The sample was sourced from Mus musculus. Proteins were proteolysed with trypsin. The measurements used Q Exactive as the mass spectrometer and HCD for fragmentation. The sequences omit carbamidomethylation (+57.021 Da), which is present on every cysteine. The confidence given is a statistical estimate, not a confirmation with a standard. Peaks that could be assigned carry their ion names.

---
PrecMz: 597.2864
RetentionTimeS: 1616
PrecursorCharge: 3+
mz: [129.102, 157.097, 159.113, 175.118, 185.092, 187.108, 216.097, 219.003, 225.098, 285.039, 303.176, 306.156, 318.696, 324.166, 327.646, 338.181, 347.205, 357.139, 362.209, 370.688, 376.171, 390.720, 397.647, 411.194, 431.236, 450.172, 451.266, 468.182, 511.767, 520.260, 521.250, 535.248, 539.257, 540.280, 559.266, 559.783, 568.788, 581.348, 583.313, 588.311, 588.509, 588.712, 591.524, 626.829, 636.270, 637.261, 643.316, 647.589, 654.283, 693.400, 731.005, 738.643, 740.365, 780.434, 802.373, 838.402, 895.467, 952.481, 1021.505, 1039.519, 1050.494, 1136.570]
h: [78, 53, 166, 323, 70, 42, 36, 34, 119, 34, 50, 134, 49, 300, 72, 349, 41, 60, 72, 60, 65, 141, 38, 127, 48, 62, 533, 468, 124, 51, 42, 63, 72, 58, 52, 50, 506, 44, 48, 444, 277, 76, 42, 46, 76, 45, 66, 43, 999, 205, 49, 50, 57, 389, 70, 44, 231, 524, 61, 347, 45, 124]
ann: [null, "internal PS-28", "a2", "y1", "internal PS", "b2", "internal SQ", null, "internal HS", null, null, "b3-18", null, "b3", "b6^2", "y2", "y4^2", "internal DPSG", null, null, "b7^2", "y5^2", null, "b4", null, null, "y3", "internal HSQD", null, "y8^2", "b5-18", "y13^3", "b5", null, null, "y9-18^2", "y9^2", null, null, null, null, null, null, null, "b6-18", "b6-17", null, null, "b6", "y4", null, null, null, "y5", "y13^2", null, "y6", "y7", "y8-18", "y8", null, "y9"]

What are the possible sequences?
SVHSQDPSGDSK[GG]LYR
Certainty: 99%